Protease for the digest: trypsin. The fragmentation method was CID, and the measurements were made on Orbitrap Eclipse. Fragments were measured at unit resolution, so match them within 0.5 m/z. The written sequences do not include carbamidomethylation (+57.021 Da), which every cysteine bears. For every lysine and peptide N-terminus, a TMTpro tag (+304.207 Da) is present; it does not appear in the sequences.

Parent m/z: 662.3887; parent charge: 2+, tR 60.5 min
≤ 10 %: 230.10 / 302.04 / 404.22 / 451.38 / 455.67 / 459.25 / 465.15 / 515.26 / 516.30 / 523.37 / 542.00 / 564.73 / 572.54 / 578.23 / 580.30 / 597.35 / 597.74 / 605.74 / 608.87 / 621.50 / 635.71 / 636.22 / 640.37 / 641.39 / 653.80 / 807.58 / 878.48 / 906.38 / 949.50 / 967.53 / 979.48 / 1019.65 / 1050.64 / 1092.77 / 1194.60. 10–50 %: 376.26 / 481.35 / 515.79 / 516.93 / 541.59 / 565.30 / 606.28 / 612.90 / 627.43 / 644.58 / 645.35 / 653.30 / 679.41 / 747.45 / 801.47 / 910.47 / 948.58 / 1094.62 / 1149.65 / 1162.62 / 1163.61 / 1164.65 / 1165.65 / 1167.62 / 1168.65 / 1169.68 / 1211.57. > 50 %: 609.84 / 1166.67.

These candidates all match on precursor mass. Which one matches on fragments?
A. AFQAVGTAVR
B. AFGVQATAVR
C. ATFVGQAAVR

Answer: B

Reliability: 99%
Annotation: b1 (376.26), b2 (523.37), b3 (580.30), y6-H2O (627.43), y6 (645.35), prec-H2O^2+ (653.30), b4 (679.41), y8 (801.47), b5 (807.58), b6 (878.48), y9 (948.58), y9 isotope (949.50), b7 (979.48), b8 (1050.64), b9 (1149.65)